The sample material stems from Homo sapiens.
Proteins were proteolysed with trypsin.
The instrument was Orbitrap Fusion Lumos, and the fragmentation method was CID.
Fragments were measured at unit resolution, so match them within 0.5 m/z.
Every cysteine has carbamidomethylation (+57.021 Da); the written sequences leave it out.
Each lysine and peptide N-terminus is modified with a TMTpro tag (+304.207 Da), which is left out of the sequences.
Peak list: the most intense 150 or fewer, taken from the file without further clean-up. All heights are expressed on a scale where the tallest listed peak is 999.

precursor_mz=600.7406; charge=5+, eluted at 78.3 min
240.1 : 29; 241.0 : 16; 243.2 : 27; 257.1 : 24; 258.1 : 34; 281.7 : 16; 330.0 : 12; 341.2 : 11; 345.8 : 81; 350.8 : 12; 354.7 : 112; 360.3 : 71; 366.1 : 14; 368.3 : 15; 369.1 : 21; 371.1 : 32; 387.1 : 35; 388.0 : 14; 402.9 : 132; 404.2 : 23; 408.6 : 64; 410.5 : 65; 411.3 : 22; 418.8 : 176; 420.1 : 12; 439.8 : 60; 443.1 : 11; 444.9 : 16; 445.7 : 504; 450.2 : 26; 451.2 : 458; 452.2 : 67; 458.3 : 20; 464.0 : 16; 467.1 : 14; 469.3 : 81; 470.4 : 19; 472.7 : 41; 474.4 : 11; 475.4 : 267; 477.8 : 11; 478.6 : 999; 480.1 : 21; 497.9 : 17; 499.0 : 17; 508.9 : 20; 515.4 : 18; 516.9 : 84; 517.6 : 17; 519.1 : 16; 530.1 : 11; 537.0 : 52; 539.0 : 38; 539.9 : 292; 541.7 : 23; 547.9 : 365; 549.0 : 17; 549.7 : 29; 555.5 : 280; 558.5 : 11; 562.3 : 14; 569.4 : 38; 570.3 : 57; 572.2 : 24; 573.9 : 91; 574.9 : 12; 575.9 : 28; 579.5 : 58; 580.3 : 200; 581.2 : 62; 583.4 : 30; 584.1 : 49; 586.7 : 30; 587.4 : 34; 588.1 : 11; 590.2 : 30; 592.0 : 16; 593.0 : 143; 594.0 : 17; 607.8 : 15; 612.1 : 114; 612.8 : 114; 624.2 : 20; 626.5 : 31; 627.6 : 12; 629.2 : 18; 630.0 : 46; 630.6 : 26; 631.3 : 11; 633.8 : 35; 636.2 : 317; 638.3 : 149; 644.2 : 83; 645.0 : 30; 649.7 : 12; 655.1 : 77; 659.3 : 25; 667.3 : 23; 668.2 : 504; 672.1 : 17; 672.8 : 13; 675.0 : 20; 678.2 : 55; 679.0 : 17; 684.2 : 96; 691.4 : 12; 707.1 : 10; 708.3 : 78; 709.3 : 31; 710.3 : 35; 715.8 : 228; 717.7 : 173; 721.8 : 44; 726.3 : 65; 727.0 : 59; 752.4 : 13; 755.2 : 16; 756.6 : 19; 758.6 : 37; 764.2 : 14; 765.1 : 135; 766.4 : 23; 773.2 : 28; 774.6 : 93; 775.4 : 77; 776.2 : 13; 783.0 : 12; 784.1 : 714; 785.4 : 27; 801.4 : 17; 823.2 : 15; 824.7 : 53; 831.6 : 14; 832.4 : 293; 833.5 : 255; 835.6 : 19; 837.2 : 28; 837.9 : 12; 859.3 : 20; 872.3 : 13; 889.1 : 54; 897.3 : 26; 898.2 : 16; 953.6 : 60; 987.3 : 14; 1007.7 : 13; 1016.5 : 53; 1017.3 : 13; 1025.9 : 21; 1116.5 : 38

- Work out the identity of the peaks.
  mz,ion
451.2,y1 +K
580.3,y2 +E
354.7,y3^2 +Q
547.9,y7^2
784.1,y11^2
404.2,b1 +V
418.8,b2^2 +K
475.4,b3^2 +L
539.9,b4^2 +E
668.2,b6^2 +QQ
832.4,b9^2 +VDD
717.7,b7^2 or y10-H2O^2
452.2,y1 M+1
581.2,y2 M+1

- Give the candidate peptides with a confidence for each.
  VKLEQQVDDLEGSLEQEK
Posterior probability: 99%